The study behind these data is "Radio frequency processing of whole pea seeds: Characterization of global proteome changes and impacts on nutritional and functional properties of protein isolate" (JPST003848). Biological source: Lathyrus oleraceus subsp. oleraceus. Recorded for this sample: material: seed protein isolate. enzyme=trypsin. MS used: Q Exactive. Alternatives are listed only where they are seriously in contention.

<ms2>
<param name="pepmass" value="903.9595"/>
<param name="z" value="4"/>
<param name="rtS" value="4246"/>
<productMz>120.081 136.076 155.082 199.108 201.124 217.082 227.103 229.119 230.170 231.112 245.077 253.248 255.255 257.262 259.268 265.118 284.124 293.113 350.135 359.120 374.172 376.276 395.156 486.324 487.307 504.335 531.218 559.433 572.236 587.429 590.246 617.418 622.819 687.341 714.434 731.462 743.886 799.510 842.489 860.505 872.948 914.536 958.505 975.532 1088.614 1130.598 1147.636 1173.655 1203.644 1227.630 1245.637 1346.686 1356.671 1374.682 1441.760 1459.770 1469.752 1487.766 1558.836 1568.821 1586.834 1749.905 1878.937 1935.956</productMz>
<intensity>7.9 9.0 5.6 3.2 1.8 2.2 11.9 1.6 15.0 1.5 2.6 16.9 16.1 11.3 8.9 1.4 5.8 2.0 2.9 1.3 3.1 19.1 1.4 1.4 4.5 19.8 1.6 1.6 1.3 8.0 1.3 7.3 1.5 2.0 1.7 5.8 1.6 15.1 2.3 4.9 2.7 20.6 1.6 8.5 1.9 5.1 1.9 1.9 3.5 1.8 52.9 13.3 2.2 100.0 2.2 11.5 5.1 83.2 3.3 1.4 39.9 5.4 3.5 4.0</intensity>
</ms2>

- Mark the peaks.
  120.081 [immonium F]; 136.076 [immonium Y]; 155.082 [internal GP]; 199.108 [internal PE-28]; 201.124 [internal DL-28]; 217.082 [internal SE]; 227.103 [internal PE]; 229.119 [internal DL]; 230.170 [whole tag]; 245.077 [internal ED]; 265.118 [internal YE-28]; 284.124 [internal EGP]; 293.113 [internal YE]; 350.135 [internal YEG]; 359.120 [internal DEN]; 374.172 [internal PEF]; 376.276 [y1]; 486.324 [y2-18]; 487.307 [y2-17]; 504.335 [y2]; 559.433 [a1]; 587.429 [b1]; 590.246 [internal PEFTD]; 617.418 [y3]; 714.434 [y4-17]; 731.462 [y4]; 799.510 [b3]; 842.489 [y5-18]; 860.505 [y5]; 914.536 [b4]; 958.505 [y6-17]; 975.532 [y6]; 1088.614 [y7]; 1203.644 [y8]; 1227.630 [b7-18]; 1245.637 [b7]; 1346.686 [a8]; 1356.671 [b8-18]; 1374.682 [b8]; 1459.770 [a9]; 1469.752 [b9-18]; 1487.766 [b9]; 1558.836 [a10]; 1568.821 [b10-18]; 1586.834 [b10]; 1749.905 [b11]; 1878.937 [b12]; 1935.956 [b13]

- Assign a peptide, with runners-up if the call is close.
  #1 (+229.16)-K(+229.16)PDDSEDELVYEGPEFTDLDENLQK(+229.16) (99%)

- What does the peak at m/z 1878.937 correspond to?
  The m/z 1878.937 peak is b12, meaning the first 12 residues (KPDDSEDELVYE), charge 1+.

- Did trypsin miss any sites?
  No missed cleavages.